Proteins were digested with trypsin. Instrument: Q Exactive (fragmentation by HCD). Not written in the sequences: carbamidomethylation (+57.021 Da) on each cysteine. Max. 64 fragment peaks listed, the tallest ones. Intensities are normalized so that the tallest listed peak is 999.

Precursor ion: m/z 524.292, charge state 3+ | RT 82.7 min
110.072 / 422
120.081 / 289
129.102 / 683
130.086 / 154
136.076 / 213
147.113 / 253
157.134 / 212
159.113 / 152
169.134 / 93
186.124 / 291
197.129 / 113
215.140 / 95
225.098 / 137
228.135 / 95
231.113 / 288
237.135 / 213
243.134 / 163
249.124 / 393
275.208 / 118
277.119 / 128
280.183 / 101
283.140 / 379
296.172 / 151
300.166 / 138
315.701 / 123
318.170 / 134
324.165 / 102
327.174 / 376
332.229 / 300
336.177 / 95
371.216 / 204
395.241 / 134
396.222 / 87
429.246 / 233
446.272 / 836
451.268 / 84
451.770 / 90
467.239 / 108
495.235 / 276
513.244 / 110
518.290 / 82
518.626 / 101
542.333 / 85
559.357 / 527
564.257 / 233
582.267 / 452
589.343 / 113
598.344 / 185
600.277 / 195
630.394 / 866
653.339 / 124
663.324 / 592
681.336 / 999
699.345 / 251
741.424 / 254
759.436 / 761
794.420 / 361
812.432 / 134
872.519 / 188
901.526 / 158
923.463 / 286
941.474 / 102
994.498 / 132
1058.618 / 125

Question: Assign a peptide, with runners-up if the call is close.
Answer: EFVHSVIEALNGKK (very strong, 99%)

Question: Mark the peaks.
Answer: 110.072 is Imm-H, 120.081 is Imm-F, 129.102 is y1-H2O, 130.086 is y1-NH3, 147.113 is y1, 186.124 is int GK, 215.140 is int IE-CO, 225.098 is int HS, 228.135 is int LN, 237.135 is int VH, 243.134 is int IE, 249.124 is a2, 275.208 is y2, 277.119 is b2, 280.183 is y5²⁺, 300.166 is int NGK, 315.701 is y6²⁺, 324.165 is int VHS, 332.229 is y3, 371.216 is y7-H2O²⁺, 429.246 is y4-NH3, 446.272 is y4, 495.235 is b4-H2O, 513.244 is b4, 518.290 is parent-H2O³⁺, 518.626 is parent-H2O³⁺ iso1, 542.333 is y5-NH3, 559.357 is y5, 582.267 is b5-H2O, 589.343 is y11-H2O²⁺, 598.344 is y11²⁺, 600.277 is b5, 630.394 is y6, 681.336 is b6-H2O, 699.345 is b6, 741.424 is y7-H2O, 759.436 is y7, 794.420 is b7-H2O, 812.432 is b7, 872.519 is y8, 923.463 is b8-H2O, 941.474 is b8, 994.498 is b9-H2O, 1058.618 is y10